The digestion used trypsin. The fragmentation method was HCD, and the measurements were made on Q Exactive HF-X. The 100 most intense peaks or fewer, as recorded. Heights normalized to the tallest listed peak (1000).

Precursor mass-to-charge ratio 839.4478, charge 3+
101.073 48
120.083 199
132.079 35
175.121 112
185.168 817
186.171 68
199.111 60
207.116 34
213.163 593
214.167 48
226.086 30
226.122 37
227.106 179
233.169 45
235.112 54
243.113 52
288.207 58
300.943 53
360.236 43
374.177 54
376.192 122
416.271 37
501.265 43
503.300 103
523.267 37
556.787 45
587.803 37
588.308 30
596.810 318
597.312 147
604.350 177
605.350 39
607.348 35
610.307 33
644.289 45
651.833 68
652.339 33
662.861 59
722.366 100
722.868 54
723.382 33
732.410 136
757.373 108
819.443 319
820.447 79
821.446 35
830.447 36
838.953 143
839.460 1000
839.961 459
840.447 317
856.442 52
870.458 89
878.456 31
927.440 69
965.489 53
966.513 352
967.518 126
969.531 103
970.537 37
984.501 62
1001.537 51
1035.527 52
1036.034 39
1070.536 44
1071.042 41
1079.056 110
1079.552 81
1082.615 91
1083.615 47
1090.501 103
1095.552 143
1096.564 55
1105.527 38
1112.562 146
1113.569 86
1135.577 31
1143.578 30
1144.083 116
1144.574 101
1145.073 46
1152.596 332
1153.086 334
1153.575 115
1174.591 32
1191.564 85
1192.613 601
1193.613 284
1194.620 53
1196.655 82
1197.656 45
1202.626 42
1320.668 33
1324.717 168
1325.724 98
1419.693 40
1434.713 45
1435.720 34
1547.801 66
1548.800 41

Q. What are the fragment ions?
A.
185.168: a2
1192.613: y10
213.163: b2
966.513: y8
1152.596: y20^2
819.443: y7
596.810: y10^2
1193.613: y10 M+1
120.083: F immonium
227.106: internal PE
604.350: y5
1324.717: b12
597.312: y10^2 M+1
1095.552: y9
732.410: y6
967.518: y8 M+1
1144.083: y20-17^2
175.121: y1
1079.056: y19^2
503.300: y4
969.531: b9
1325.724: b12 M+1
1082.615: b10
1196.655: b11
1079.552: y19^2 M+1
820.447: y7 M+1
186.171: a2 M+1
651.833: y11-18^2
1547.801: y13
199.111: internal PE-28
662.861: b12^2
288.207: y2
1096.564: y9 M+1
374.177: internal PEF
235.112: internal FS
1194.620: y10 M+2
856.442: b8
1035.527: y18^2
243.113: internal NQ
214.167: b2 M+1
101.073: Q immonium
1083.615: b10 M+1
1434.713: y12
1197.656: b11 M+1
1070.536: y19-17^2
360.236: b3
1548.800: y13 M+1
1071.042: y19-17^2 M+1
605.350: y5 M+1
1036.034: y18^2 M+1
226.122: internal QP
587.803: y10-18^2
970.537: b9 M+1
416.271: y3
821.446: y7 M+2
1435.720: y12 M+1
207.116: internal FS-28
652.339: y11-18^2 M+1
1320.668: y11
1174.591: y10-18
1143.578: y20-18^2
588.308: y10-18^2 M+1

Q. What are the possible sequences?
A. IVFSGQSHILNQPEFSQTSQIR (confident)